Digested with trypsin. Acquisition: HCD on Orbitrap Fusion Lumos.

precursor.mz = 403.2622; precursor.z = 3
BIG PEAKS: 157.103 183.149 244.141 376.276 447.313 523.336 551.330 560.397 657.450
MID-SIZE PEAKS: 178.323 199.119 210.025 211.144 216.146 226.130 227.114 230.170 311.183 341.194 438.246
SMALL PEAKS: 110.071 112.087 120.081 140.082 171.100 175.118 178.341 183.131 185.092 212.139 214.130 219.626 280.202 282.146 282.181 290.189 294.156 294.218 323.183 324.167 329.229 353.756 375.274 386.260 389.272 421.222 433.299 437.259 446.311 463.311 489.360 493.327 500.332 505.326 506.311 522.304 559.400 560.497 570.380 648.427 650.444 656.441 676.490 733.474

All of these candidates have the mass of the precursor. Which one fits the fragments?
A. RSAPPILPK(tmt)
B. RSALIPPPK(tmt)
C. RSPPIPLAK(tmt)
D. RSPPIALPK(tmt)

Choice C (RSPPIPLAK(tmt)). Matches among the b and y ions: 3 for A, 4 for B, 11 for C and 9 for D.

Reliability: confident
Fragment annotation: imm. R-NH3 = 112.087; b(3)++ = 171.100; internal-PI-CO = 183.149; internal-SP = 185.092; internal-PI = 211.144; a(2) = 216.146; b(4)++ = 219.626; b(2)-H2O = 226.130; b(2)-NH3 = 227.114; tag ion = 230.170; b(2) = 244.141; internal-SPP = 282.146; internal-PLA = 282.181; b(3)-H2O = 323.183; b(3)-NH3 = 324.167; y(4)++ = 329.229; b(3) = 341.194; y(1) = 376.276; b(4)-NH3 = 421.222; b(4) = 438.246; y(2) = 447.313; a(5) = 523.336; b(5) = 551.330; y(3) = 560.397; y(4) = 657.450